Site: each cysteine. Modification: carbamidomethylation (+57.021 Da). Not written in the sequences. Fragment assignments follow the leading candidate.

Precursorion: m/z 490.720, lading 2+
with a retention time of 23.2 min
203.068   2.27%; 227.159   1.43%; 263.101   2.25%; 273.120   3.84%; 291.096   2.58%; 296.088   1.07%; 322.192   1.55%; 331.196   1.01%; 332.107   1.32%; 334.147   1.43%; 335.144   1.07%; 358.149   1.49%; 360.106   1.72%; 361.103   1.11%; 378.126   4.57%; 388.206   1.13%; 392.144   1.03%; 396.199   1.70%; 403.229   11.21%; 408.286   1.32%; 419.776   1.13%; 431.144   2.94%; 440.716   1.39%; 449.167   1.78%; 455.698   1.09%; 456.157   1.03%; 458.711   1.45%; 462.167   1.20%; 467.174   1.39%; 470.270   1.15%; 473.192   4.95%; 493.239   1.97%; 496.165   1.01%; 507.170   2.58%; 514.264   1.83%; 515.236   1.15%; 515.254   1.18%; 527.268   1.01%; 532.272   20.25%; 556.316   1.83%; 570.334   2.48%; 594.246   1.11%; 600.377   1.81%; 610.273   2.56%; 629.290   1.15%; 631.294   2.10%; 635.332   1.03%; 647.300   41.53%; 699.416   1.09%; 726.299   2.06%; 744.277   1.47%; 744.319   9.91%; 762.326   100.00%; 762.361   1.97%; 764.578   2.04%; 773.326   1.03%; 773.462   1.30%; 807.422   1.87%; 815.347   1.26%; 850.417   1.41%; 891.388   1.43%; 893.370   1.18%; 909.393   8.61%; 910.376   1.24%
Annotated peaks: 263.101 -> int. FD; 273.120 -> y2-NH3; 360.106 -> int. DDE; 378.126 -> int. FDD; 403.229 -> y3; 449.167 -> b4; 507.170 -> int. FDDE; 514.264 -> y4-H2O; 532.272 -> y4; 629.290 -> y5-H2O; 647.300 -> y5; 744.319 -> y6-H2O; 762.326 -> y6; 891.388 -> y7-H2O; 909.393 -> y7
Ranking: {"AFDDELDR": "high"}
Modified residues: none; Elemental formula: C41H61N11O17; Monoisotopic mass: 979.4247 Da; Intensity explained: 74%; Backbone bonds with an ion: 5 of 7; Protein's organism: Caulobacter vibrioides; Observed mass: 979.425 Da

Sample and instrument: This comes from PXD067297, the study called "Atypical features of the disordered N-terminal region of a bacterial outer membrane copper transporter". Source organism: Caulobacter vibrioides NA1000. Sample details: strain: NA1000; medium: PYE. Protease for the digest: trypsin. Instrument: timsTOF Pro.